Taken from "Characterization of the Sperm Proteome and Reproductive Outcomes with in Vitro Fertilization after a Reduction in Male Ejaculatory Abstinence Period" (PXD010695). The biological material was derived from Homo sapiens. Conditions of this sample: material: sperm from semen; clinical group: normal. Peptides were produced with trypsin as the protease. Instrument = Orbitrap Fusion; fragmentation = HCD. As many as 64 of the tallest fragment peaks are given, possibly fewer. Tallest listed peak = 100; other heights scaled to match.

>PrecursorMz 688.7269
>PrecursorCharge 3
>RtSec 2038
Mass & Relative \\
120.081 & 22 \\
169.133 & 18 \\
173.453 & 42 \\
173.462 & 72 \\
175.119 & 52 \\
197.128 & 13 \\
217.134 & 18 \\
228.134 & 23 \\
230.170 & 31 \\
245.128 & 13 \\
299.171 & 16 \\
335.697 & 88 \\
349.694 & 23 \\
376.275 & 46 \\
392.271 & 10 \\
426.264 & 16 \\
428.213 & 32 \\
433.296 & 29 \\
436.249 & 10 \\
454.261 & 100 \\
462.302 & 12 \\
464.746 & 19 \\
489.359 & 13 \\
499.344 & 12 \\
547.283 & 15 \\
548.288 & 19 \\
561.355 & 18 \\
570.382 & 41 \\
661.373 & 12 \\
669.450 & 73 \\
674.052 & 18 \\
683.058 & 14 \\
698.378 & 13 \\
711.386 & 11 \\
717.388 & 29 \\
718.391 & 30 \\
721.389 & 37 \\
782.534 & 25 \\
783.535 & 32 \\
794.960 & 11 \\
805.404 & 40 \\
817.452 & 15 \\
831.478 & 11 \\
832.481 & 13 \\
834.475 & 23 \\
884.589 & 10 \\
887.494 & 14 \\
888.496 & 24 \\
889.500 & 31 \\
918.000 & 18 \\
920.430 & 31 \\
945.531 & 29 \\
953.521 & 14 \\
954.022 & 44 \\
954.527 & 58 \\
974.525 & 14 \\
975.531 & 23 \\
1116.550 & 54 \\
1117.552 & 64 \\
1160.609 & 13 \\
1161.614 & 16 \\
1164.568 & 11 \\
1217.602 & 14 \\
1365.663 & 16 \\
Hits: not identified